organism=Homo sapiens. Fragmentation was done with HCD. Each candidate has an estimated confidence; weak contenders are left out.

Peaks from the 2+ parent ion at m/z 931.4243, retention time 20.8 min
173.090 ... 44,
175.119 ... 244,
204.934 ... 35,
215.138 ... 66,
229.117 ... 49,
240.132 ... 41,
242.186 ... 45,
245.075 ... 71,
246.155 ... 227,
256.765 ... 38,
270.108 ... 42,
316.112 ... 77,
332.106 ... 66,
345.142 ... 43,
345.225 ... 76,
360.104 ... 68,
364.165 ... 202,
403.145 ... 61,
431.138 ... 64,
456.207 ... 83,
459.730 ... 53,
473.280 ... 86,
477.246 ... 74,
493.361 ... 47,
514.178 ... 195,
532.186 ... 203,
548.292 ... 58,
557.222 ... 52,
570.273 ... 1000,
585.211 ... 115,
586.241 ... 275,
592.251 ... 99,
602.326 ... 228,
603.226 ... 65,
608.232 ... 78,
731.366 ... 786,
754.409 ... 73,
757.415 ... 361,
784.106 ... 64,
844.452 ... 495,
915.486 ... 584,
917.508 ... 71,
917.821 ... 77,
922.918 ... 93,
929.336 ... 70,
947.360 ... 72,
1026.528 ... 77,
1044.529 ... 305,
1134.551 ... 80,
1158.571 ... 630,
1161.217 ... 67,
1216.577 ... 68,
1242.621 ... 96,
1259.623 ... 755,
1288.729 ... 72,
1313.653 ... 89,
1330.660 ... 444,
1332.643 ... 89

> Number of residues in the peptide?
The peptide has 16 residues.

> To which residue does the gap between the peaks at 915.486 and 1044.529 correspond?
Measured gap 129.043 versus residue mass 129.043: a match to glutamate (E).

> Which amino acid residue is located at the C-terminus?
R = arginine.

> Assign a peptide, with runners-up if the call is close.
TDWEATNEAIEEQVAR, probability 90%

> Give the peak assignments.
AT internal 173.090
y1 175.119
y2 246.155
TNE internal 345.142
y3 345.225
y4 473.280
y5 602.326
y6 731.366
y7 844.452
y8 915.486
precursor-NH3++ 922.918
b8 947.360
y9-H2O 1026.528
y9 1044.529
y10 1158.571
y11 1259.623
y12 1330.660

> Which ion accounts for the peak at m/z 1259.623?
For m/z 1259.623, the assignment is y11: the last 11 residues (TNEAIEEQVAR), charge 1+.

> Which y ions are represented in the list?
y1, y2, y3, y4, y5, y6, y7, y8, y9, y10, y11 and y12.

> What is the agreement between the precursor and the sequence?
Since the calculated m/z is 931.4318, the error works out to -8.0 ppm.

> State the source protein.
OTU domain-containing protein 5 (OTUD5, Q96G74), residues 389 to 404.